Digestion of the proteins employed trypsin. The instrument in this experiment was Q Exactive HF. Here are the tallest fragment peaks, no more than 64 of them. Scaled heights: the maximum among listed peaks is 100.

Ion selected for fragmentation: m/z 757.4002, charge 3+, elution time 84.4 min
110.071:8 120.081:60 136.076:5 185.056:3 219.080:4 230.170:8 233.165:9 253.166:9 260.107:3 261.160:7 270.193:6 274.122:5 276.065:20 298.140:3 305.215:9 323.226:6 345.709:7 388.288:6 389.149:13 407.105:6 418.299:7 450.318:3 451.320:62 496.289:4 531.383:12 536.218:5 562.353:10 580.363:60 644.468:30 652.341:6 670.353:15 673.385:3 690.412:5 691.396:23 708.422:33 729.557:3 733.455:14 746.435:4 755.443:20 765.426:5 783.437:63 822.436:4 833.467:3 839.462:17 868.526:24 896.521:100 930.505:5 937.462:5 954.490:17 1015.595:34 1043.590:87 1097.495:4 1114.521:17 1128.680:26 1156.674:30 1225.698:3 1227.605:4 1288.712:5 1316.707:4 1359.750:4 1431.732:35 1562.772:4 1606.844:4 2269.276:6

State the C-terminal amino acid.
K (lysine).

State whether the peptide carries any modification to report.
Yes. Present: carbamidomethylation on C11 and a TMTpro tag on K16.

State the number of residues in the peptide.
Peptide length = 16 residues.

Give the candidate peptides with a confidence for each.
IRPESSILFLC(cam)DMQEK(tmtpro) - 99%

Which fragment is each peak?
mz,ion
451.320,y1
580.363,y2
708.422,y3
839.462,y4
954.490,y5
1114.521,y6
1227.605,y7
270.193,b2
496.289,b4
670.353,b6
783.437,b7
896.521,b8
1043.590,b9
1156.674,b10
1316.707,b11
1431.732,b12
1562.772,b13
562.353,y2-H2O
690.412,y3-H2O
691.396,y3-NH3
345.709,y3-H2O 2+
822.436,y4-NH3
937.462,y5-NH3
1097.495,y6-NH3
253.166,b2-NH3
652.341,b6-H2O
765.426,b7-H2O
755.443,a7
868.526,a8
1015.595,a9
1128.680,a10
1288.712,a11
233.165,int. LF-CO
260.107,int. MQ
261.160,int. LF
274.122,int. LC(cam)
276.065,int. C(cam)D
389.149,int. LC(cam)D
407.105,int. C(cam)DM
536.218,int. FLC(cam)D
120.081,immonium F
305.215,tag ion

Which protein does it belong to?
Isochorismatase domain containing 2A (Isoc2a, A0A8I6GL72), residues 11 to 26.

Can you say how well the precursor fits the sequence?
Calculated m/z: 757.3996; error: +0.7 ppm.

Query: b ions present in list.
b2, b4, b6, b7, b8, b9, b10, b11, b12 and b13.